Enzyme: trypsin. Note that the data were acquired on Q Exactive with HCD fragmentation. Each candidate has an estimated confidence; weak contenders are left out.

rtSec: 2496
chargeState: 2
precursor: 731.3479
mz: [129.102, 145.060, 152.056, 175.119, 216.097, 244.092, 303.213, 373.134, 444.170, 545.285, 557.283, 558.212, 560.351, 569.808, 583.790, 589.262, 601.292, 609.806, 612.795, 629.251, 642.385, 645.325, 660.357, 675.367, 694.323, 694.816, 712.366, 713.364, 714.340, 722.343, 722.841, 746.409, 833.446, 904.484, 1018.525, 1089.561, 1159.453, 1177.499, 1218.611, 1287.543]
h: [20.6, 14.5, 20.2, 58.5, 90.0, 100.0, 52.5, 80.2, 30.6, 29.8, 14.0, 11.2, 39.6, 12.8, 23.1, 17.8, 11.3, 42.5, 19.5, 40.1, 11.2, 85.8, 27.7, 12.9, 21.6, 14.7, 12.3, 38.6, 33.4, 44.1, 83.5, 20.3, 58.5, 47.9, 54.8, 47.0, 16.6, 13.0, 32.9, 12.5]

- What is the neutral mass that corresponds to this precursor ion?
  1460.681 Da, found by subtracting 1.00728 from the m/z and multiplying the difference by 2.

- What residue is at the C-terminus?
  Residue: arginine (R).

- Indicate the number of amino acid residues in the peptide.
  It contains 13 residues.

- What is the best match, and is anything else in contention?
    [Carbamidomethyl]-DAEANASADKEKR (85%)

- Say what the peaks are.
  175.119 (y1), 303.213 (y2), 560.351 (y4), 746.409 (y6), 833.446 (y7), 904.484 (y8), 1018.525 (y9), 1089.561 (y10), 545.285 (y10++), 1218.611 (y11), 609.806 (y11++), 645.325 (y12++), 244.092 (b2), 373.134 (b3), 444.170 (b4), 558.212 (b5), 629.251 (b6), 601.292 (y11-NH3++), 145.060 (a1), 216.097 (a2), 722.343 (p-H2O++), 722.841 (p-NH3++)

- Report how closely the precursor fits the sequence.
  -2.9 ppm, based on a calculated m/z of 731.3501.

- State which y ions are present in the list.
  y1, y2, y4, y6, y7, y8, y9, y10, y11 and y12.

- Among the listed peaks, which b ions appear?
  b2, b3, b4, b5 and b6.

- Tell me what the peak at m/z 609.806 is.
  It is y11++ at m/z 609.806: the last 11 residues (EANASADKEKR), charge 2+.